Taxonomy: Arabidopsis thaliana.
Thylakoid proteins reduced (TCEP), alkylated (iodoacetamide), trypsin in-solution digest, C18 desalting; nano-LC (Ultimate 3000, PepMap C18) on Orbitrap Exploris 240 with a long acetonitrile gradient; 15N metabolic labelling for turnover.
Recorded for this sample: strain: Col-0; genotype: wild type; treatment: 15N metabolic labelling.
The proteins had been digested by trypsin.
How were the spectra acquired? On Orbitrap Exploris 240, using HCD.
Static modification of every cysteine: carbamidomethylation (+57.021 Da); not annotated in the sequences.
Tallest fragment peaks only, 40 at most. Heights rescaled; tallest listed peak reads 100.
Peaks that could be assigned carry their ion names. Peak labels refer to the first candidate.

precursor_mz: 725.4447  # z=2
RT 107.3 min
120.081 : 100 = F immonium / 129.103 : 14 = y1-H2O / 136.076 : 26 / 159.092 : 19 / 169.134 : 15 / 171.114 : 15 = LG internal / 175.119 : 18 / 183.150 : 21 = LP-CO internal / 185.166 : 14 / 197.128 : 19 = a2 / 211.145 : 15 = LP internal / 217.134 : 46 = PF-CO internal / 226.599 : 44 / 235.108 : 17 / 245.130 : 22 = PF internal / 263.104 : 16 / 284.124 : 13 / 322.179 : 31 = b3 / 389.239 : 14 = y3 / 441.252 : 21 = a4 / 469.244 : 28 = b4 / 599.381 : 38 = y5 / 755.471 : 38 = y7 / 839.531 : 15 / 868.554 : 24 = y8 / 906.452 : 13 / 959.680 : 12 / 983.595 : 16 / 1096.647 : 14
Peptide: (pyro)-QLPFLLGVPILEK - 0.99
Modifications: cyclisation to pyroglutamate on the N-terminus
Molecular formula: C72H116N14O17
Mass error: +7.3 ppm
Matched intensity: 64%
Cleavages seen: 6 of 12
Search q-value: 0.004
Neutral mass: 1448.875 Da